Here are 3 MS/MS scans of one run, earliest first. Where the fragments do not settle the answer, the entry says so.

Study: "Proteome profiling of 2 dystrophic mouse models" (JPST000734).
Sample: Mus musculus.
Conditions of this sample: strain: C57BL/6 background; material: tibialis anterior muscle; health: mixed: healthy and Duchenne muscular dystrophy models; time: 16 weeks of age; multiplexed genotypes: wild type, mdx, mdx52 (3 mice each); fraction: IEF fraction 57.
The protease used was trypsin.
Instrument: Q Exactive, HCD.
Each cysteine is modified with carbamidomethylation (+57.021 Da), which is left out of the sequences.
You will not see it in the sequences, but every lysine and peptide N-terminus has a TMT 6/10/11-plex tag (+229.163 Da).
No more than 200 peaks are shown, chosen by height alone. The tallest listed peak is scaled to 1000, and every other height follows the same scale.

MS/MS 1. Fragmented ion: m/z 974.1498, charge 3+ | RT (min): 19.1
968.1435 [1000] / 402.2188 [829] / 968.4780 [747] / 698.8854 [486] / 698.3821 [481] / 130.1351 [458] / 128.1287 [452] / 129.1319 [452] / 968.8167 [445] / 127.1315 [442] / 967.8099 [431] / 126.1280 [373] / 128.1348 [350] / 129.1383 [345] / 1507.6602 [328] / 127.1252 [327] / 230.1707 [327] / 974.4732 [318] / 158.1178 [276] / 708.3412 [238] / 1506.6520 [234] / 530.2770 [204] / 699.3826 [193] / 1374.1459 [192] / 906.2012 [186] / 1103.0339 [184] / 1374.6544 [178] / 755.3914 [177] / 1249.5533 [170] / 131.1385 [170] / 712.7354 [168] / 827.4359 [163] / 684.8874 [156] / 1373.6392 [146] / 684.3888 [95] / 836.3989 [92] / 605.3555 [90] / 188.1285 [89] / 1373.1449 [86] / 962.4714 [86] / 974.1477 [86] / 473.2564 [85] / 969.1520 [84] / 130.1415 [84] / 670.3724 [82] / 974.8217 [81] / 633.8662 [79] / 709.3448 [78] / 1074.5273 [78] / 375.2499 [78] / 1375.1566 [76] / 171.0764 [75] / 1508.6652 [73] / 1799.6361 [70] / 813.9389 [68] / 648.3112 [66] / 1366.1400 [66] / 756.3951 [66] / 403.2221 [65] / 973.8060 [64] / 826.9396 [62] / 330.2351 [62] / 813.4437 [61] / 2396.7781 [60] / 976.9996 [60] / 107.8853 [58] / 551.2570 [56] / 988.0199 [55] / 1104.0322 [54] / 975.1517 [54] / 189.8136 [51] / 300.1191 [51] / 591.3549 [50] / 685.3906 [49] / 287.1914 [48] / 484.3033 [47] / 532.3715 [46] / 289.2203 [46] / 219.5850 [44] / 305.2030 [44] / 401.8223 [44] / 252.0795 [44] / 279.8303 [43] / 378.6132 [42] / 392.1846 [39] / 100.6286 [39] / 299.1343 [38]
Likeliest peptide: GDAGPAGPKGEP(+15.99)GSPGENGAPGQMGPR via the M+1 peak, probability 30%; or GDAGPAGPKGEPGSPGEN(+0.98)GAPGQM(+15.99)GPR, probability 20%; or other, probability 50%
Neutral mass: 2919.428 Da (M+1 peak)
Identified fragments for the first candidate:
reporter ion 126.1280
reporter ion 127.1252
reporter ion 127.1315
reporter ion 128.1287
reporter ion 128.1348
reporter ion 129.1319
reporter ion 129.1383
reporter ion 130.1351
reporter ion 130.1415
reporter ion 131.1385
internal-P(+15.99)G 171.0764
intact tag 230.1707
b1 287.1914
internal-GSPG 299.1343
internal-GEP(+15.99) 300.1191
b2 402.2188
b2 isotope 403.2221
b3 473.2564
b4 530.2770
b9(2+) 605.3555
b10(2+) 633.8662
b11(2+) 698.3821
b11(2+) isotope 698.8854
b11(2+) 2nd isotope 699.3826
b7 755.3914
b7 isotope 756.3951
b14(2+) 826.9396
b14(2+) isotope 827.4359
prec-H2O(3+) 967.8099
prec-NH3(3+) 968.1435
prec-NH3(3+) isotope 968.4780
prec-NH3(3+) 2nd isotope 968.8167
prec-NH3(3+) 3rd isotope 969.1520
y20-NH3(2+) 1074.5273
y21-NH3(2+) 1103.0339
y16-H2O 1506.6520
y16-NH3 1507.6602
y16-NH3 isotope 1508.6652

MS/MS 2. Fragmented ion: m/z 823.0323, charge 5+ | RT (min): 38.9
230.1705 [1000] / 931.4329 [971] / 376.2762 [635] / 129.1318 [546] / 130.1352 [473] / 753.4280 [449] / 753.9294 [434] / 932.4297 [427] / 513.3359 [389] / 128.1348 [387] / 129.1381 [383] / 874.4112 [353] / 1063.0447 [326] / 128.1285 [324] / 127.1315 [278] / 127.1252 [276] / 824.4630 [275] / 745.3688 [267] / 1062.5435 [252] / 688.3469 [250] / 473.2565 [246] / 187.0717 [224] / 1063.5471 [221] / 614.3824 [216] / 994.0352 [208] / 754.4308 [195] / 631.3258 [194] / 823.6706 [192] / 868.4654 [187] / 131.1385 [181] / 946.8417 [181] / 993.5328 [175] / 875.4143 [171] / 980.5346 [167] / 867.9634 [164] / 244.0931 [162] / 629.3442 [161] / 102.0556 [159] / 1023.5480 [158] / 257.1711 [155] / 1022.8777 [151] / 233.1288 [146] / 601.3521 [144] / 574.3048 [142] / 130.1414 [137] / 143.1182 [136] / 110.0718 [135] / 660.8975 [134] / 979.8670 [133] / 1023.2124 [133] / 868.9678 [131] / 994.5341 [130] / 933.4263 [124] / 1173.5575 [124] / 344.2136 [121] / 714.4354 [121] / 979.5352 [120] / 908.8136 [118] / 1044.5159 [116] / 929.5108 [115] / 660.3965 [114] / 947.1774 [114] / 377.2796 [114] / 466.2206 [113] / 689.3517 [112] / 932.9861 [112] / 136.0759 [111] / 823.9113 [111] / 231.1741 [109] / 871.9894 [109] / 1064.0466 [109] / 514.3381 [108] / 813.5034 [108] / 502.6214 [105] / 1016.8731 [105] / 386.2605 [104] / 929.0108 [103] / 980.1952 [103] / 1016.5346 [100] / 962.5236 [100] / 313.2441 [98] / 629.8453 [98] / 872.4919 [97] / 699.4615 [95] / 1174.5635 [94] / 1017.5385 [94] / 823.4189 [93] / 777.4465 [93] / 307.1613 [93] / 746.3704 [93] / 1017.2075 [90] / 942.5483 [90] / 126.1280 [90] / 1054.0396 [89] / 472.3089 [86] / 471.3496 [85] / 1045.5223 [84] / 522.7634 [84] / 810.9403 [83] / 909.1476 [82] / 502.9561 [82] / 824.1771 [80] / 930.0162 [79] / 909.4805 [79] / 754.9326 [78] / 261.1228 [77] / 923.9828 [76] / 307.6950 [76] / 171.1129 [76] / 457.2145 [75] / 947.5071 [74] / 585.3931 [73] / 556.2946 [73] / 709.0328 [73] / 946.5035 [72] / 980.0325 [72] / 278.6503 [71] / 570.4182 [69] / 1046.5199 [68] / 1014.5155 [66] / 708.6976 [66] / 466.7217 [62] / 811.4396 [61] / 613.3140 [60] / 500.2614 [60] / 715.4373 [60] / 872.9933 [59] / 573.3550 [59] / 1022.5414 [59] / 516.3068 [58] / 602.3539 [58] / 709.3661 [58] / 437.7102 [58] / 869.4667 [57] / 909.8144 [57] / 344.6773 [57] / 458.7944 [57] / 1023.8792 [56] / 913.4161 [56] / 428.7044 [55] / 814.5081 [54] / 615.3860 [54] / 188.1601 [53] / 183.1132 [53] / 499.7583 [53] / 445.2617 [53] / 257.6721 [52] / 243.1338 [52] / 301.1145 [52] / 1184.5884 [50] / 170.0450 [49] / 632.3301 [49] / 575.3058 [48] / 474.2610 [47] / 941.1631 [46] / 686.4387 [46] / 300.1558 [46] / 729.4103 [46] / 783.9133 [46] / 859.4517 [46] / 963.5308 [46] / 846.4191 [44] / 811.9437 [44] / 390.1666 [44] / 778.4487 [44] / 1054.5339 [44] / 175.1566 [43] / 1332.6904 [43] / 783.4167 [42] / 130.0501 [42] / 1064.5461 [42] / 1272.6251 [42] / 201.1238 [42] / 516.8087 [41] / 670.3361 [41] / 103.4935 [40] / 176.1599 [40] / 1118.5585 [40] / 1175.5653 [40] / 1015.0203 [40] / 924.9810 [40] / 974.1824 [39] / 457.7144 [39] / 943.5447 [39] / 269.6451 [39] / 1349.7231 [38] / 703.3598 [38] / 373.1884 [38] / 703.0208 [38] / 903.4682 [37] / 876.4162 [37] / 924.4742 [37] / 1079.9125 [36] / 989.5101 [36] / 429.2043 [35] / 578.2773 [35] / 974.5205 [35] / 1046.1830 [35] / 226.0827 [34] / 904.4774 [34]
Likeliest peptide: NETGGGEGIEVLKNEPYENDGEKGQYTHK via the M+2 peak, probability 98%
Elemental formula: C167[13C]16H286N42[15N]4O60
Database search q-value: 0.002
Neutral mass: 4110.125 Da (M+2 peak)
Residues whose order the peaks leave open: P16-E18, G21-E22, G24-Q25
Identified fragments:
E immonium 102.0556
H immonium 110.0718
reporter ion 126.1280
reporter ion 127.1252
reporter ion 127.1315
reporter ion 128.1285
reporter ion 128.1348
reporter ion 129.1318
reporter ion 129.1381
reporter ion 130.1352
reporter ion 130.1414
reporter ion 131.1385
Y immonium 136.0759
internal-GI-CO 143.1182
internal-GI 171.1129
internal-GE 187.0717
internal-NE-H2O 226.0827
intact tag 230.1705
intact tag isotope 231.1741
internal-PY-CO 233.1288
internal-IE 243.1338
internal-NE 244.0931
y2(2+) 257.1711
y2(2+) isotope 257.6721
internal-PY 261.1228
internal-EGI 300.1558
internal-GGGE 301.1145
y3(2+) 307.6950
b1 344.2136
y1 376.2762
y1 isotope 377.2796
internal-EPY 390.1666
a2 445.2617
internal-LK 471.3496
internal-KN 472.3089
b2 473.2565
b2 isotope 474.2610
y9(3+) 502.6214
y9(3+) isotope 502.9561
y2 513.3359
y2 isotope 514.3381
b3-H2O 556.2946
internal-VLK 570.4182
b3 574.3048
b3 isotope 575.3058
internal-LKN 585.3931
internal-KNE 601.3521
internal-KNE isotope 602.3539
b4-H2O 613.3140
y3 614.3824
y3 isotope 615.3860
b4 631.3258
b4 isotope 632.3301
y7(2+) 660.3965
y7(2+) isotope 660.8975
b5-H2O 670.3361
b5 688.3469
b5 isotope 689.3517
internal-EVLK 699.4615
y14(3+) 708.6976
y14(3+) isotope 709.0328
y14(3+) 2nd isotope 709.3661
internal-LKNE 714.4354
internal-LKNE isotope 715.4373
b6 745.3688
b6 isotope 746.3704
y9(2+) 753.4280
y9(2+) isotope 753.9294
y9(2+) 2nd isotope 754.4308
y9(2+) 3rd isotope 754.9326
y4 777.4465
y4 isotope 778.4487
y10(2+) 810.9403
y10(2+) isotope 811.4396
y10(2+) 2nd isotope 811.9437
a7 846.4191
y11-NH3(2+) 859.4517
y11(2+) 867.9634
y11(2+) isotope 868.4654
y11(2+) 2nd isotope 868.9678
y11(2+) 3rd isotope 869.4667
b13(2+) 871.9894
b13(2+) isotope 872.4919
b13(2+) 2nd isotope 872.9933
b7 874.4112
b7 isotope 875.4143
b7 2nd isotope 876.4162
y17(3+) 908.8136
y17(3+) isotope 909.1476
y17(3+) 2nd isotope 909.4805
y17(3+) 3rd isotope 909.8144
b8-H2O 913.4161
b14(2+) 929.0108
b14(2+) isotope 929.5108
b14(2+) 2nd isotope 930.0162
b8 931.4329
b8 isotope 932.4297
b8 2nd isotope 933.4263
y18(3+) 946.5035
y18(3+) isotope 946.8417
y18(3+) 2nd isotope 947.1774
y18(3+) 3rd isotope 947.5071
y6 962.5236
y6 isotope 963.5308
y19(3+) 979.5352
y19(3+) isotope 979.8670
y19(3+) 2nd isotope 980.1952
y19(3+) 3rd isotope 980.5346
b15(2+) 993.5328
b15(2+) isotope 994.0352
b15(2+) 2nd isotope 994.5341
y20(3+) 1022.5414
y20(3+) isotope 1022.8777
y20(3+) 2nd isotope 1023.2124
y20(3+) 3rd isotope 1023.5480
b9 1044.5159
b9 isotope 1045.5223
b9 2nd isotope 1046.5199
y14-NH3(2+) 1054.0396
y14-NH3(2+) isotope 1054.5339
y14(2+) 1062.5435
y14(2+) isotope 1063.0447
y14(2+) 2nd isotope 1063.5471
y14(2+) 3rd isotope 1064.0466
y15-NH3(2+) 1118.5585
b10 1173.5575
b10 isotope 1174.5635
b10 2nd isotope 1175.5653
b11 1272.6251

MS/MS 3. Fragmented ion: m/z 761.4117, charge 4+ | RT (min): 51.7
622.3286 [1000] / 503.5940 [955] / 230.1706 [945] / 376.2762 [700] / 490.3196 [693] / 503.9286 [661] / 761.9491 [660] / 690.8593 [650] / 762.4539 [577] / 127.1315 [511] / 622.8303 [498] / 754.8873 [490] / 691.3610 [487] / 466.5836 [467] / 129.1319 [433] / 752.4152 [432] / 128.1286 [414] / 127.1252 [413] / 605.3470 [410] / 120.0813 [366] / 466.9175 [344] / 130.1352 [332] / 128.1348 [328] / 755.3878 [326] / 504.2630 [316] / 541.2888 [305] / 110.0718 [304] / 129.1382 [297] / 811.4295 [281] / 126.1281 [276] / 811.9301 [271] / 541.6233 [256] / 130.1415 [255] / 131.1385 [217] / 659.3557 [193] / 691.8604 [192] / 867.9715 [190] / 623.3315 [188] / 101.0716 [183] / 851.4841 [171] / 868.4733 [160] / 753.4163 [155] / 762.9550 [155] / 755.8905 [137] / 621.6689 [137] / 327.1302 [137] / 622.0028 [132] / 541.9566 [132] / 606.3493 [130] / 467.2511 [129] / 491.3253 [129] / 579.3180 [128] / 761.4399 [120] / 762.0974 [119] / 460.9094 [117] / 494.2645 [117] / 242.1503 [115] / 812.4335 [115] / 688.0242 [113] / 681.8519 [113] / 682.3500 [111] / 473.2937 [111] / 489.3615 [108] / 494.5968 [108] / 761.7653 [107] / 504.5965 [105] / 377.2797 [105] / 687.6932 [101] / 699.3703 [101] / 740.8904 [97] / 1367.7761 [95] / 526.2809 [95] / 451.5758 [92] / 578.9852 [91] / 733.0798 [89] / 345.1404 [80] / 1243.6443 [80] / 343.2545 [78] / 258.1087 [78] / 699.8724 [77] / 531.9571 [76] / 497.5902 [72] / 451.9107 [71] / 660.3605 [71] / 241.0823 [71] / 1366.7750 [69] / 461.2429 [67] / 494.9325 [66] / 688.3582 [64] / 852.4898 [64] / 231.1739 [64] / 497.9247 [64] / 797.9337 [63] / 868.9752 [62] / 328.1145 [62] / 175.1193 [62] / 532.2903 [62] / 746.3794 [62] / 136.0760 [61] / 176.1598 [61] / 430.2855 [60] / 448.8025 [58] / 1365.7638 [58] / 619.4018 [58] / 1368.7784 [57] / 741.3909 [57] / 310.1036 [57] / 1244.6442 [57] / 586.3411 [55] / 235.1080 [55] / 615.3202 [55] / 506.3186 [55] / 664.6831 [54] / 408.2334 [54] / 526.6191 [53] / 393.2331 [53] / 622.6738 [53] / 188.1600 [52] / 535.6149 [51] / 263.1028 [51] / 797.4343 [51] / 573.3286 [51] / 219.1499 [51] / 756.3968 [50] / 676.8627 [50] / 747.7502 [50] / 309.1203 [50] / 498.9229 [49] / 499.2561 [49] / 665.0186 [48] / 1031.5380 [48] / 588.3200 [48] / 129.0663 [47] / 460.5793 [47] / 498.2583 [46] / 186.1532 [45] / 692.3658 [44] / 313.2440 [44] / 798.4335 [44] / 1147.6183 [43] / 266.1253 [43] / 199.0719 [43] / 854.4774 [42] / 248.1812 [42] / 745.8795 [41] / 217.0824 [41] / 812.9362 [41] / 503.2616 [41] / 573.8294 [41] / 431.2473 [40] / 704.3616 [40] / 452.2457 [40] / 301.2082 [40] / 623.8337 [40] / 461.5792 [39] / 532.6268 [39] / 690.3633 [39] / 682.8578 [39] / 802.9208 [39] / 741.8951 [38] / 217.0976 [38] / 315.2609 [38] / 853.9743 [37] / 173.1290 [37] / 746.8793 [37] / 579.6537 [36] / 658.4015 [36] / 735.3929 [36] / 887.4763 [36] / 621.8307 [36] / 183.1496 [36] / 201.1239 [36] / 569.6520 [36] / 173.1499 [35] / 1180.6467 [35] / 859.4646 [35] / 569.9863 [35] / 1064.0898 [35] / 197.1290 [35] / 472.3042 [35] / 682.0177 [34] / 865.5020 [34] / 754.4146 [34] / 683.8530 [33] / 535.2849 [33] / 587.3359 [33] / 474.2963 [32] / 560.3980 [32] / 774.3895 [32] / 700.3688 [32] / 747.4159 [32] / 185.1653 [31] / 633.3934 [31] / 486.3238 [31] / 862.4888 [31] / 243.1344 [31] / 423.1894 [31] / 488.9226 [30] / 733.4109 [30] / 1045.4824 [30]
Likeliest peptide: SNIDRLE(+14.02)GDHQLLQESLVFDNK, probability 65%; or SNIDRLEGD(+14.02)HQLLQESLVFDNK, probability 20%; or other, probability 15%
Same sequence; the site is what is uncertain.
Neutral mass: 3041.618 Da
Identified fragments for the first candidate:
Q immonium 101.0716
H immonium 110.0718
F immonium 120.0813
reporter ion 126.1281
reporter ion 127.1252
reporter ion 127.1315
reporter ion 128.1286
reporter ion 128.1348
reporter ion 129.1319
reporter ion 129.1382
reporter ion 130.1352
reporter ion 130.1415
reporter ion 131.1385
internal-SL-CO 173.1290
internal-ES-H2O 199.0719
internal-SL 201.1239
internal-ES 217.0824
intact tag 230.1706
intact tag isotope 231.1739
internal-FD-CO 235.1080
internal-QL 242.1503
internal-QE 258.1087
internal-FD 263.1028
internal-HQ 266.1253
internal-QES-H2O 327.1302
internal-QES 345.1404
y1 376.2762
y1 isotope 377.2797
b5(2+) 408.2334
b2 431.2473
b10(3+) 460.9094
b10(3+) isotope 461.2429
b10(3+) 2nd isotope 461.5792
y2-NH3 473.2937
y2-NH3 isotope 474.2963
y2 490.3196
y2 isotope 491.3253
b11(3+) 503.5940
b11(3+) isotope 503.9286
b11(3+) 2nd isotope 504.2630
b11(3+) 3rd isotope 504.5965
b12(3+) 541.2888
b12(3+) isotope 541.6233
b12(3+) 2nd isotope 541.9566
b13(3+) 578.9852
b13(3+) isotope 579.3180
b13(3+) 2nd isotope 579.6537
y3-H2O 587.3359
y3-NH3 588.3200
y3 605.3470
y3 isotope 606.3493
b14(3+) 621.6689
b14(3+) isotope 622.0028
b9(2+) 622.3286
b9(2+) isotope 622.8303
b9(2+) 2nd isotope 623.3315
b9(2+) 3rd isotope 623.8337
b4 659.3557
b4 isotope 660.3605
b15(3+) 664.6831
b15(3+) isotope 665.0186
b10-H2O(2+) 681.8519
b10-H2O(2+) isotope 682.3500
b10-H2O(2+) 2nd isotope 682.8578
b10(2+) 690.8593
b10(2+) isotope 691.3610
b10(2+) 2nd isotope 691.8604
b10(2+) 3rd isotope 692.3658
y4-NH3 735.3929
b11-H2O(2+) 745.8795
b11-NH3(2+) 746.3794
b11-NH3(2+) isotope 746.8793
y4 752.4152
y4 isotope 753.4163
y4 2nd isotope 754.4146
b11(2+) 754.8873
b11(2+) isotope 755.3878
b11(2+) 2nd isotope 755.8905
b11(2+) 3rd isotope 756.3968
b12-NH3(2+) 802.9208
b12(2+) 811.4295
b12(2+) isotope 811.9301
b12(2+) 2nd isotope 812.4335
b12(2+) 3rd isotope 812.9362
y5 851.4841
y5 isotope 852.4898
b13-NH3(2+) 859.4646
b13(2+) 867.9715
b13(2+) isotope 868.4733
b13(2+) 2nd isotope 868.9752
y8 1180.6467
b9 1243.6443
b9 isotope 1244.6442